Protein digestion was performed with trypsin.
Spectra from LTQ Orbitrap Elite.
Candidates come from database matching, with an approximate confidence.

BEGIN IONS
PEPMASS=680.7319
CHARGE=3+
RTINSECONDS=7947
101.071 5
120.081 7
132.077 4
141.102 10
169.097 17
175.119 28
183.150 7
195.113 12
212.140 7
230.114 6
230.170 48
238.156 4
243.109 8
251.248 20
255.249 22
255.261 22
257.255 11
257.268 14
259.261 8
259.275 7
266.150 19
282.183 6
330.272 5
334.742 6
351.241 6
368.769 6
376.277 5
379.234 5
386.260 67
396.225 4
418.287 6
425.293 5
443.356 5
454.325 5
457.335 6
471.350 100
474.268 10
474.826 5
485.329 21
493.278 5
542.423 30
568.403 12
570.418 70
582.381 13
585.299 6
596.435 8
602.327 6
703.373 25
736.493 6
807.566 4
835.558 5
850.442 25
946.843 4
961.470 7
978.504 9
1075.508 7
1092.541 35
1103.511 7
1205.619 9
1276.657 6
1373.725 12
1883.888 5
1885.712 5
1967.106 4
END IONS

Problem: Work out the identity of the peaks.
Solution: b2 471.350, b3 570.418, whole tag 230.170, y9 1092.541, a3 542.423, y1 175.119, y6 703.373, y7 850.442, int PPA 266.150, int PA 169.097, y12 1373.725, int PP 195.113, y4 474.268, int PA-28 141.102, y8 978.504, y10 1205.619, int NQ 243.109, F immonium 120.081, y8-17 961.470, y9-17 1075.508, int TQ 230.114, y5-17 585.299, int PAI 282.183, y5 602.327, y11 1276.657, int K[TMT6plex]V 457.335, b6^2 418.287, int PPAIN 493.278, b6 835.558, int PPAI 379.234, a2 443.356, Q immonium 101.071, b7^2 474.826, b2-17 454.325, a6 807.566, int PAIN 396.225

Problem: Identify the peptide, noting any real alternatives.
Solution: LK[TMT6plex]VPPAINQFTQALDR, 0.99

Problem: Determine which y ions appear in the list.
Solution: y1, y4, y5, y6, y7, y8, y9, y10, y11 and y12.

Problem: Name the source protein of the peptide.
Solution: 60S ribosomal protein L7a (A0A3Q2E8Q3), residues 82 to 97.

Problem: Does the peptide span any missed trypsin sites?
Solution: Missed cleavages: 1; C-terminal to K2.

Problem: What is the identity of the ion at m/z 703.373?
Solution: m/z 703.373 = y6; the last 6 residues (TQALDR), charge 1+.